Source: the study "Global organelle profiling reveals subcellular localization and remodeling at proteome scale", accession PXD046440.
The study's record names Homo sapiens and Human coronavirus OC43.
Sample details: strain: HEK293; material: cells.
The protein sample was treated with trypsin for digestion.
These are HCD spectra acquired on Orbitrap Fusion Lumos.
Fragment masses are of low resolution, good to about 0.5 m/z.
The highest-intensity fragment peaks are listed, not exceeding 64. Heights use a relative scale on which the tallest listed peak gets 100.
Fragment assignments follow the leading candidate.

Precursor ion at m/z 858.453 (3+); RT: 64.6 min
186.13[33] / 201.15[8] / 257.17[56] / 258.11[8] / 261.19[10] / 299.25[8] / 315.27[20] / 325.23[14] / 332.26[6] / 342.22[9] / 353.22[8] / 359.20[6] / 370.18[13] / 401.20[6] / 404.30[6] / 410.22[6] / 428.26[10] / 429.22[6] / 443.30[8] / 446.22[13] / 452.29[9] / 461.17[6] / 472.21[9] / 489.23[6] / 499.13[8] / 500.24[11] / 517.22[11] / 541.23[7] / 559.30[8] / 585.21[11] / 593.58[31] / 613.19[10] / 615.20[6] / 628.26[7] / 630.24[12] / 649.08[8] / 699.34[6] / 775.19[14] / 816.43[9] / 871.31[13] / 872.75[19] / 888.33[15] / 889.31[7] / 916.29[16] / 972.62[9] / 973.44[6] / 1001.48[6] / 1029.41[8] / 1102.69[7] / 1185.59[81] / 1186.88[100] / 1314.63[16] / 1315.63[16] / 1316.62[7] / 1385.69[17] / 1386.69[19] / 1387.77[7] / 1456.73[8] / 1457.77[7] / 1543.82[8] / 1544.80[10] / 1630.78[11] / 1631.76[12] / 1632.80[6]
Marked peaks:
m/z 315.27: y3+ +PAK
m/z 452.29: y4+ +H
m/z 615.20: y5+ +Y
m/z 775.19: y6+ +C[Carbamidomethyl]
m/z 888.33: y7+ +L
m/z 1001.48: y8+ +I
m/z 1185.59: y10+ +PS
m/z 593.58: y10++
m/z 1314.63: y11+ +E
m/z 1385.69: y12+ +A
m/z 1456.73: y13+ +A
m/z 1543.82: y14+ +S
m/z 1630.78: y15+ +S
m/z 872.75: y16++ +L
m/z 916.29: y17++ +S
m/z 972.62: y18++ +L
m/z 1029.41: y19++ +L
m/z 1102.69: y20++ +F
m/z 186.13: b2+ +AN
m/z 257.17: b3+ +A
m/z 370.18: b4+ +L
m/z 517.22: b5+ +F
m/z 559.30: b11++
m/z 201.15: y2-NH3+
m/z 871.31: y7-NH3+
m/z 353.22: b4-NH3+
m/z 500.24: b5-NH3+
m/z 342.22: a4+
m/z 489.23: a5+
m/z 630.24: b13++ or b6+
m/z 889.31: y7+ M+1
m/z 1315.63: y11+ M+1
m/z 1457.77: y13+ M+1
m/z 1631.76: y15+ M+1
Candidate: ANALFLLSLSSAAEPSILC[Carbamidomethyl]YHPAK 99%
Modifications: carbamidomethylation on C19 | Matched intensity: 61% | Cleavages seen: 19 of 23 | Precursor neutral mass: 2572.337 Da